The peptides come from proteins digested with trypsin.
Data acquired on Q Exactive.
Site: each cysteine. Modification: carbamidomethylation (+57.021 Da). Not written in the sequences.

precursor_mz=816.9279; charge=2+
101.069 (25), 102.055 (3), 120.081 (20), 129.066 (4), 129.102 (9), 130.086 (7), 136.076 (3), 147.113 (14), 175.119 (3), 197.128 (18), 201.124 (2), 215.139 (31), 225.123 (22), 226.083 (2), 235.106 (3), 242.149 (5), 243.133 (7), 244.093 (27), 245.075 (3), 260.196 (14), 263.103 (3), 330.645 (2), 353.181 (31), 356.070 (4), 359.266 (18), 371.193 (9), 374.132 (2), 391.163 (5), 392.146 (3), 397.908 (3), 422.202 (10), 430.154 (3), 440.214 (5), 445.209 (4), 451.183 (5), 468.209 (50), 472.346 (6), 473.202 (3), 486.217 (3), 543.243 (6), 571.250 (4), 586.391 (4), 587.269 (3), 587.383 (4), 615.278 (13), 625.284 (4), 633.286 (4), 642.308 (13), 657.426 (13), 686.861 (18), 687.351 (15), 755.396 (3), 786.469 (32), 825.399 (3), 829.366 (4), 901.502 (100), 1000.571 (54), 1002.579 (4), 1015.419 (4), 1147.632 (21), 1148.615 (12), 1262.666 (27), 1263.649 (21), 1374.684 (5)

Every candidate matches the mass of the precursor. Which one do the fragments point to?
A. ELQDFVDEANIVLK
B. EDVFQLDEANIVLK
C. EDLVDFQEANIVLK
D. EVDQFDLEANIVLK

Selected: A, ELQDFVDEANIVLK. How many b and y ions does each candidate match? 15 for A, 9 for B, 8 for C and 7 for D.

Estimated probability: 0.99
Identified fragments: 147.113 = y1; 260.196 = y2; 359.266 = y3; 472.346 = y4; 586.391 = y5; 657.426 = y6; 786.469 = y7; 901.502 = y8; 1000.571 = y9; 1147.632 = y10; 1262.666 = y11; 243.133 = b2; 371.193 = b3; 486.217 = b4; 633.286 = b5; 129.102 = y1-H2O; 130.086 = y1-NH3; 686.861 = y12-H2O++; 687.351 = y12-NH3++; 225.123 = b2-H2O; 353.181 = b3-H2O; 468.209 = b4-H2O; 615.278 = b5-H2O; 829.366 = b7-H2O; 102.055 = a1; 215.139 = a2; 235.106 = internal DF-CO; 242.149 = internal LQ; 244.093 = internal QD; 245.075 = internal DE; 263.103 = internal DF; 391.163 = internal QDF; 430.154 = internal DEAN; 101.069 = immonium Q; 120.081 = immonium F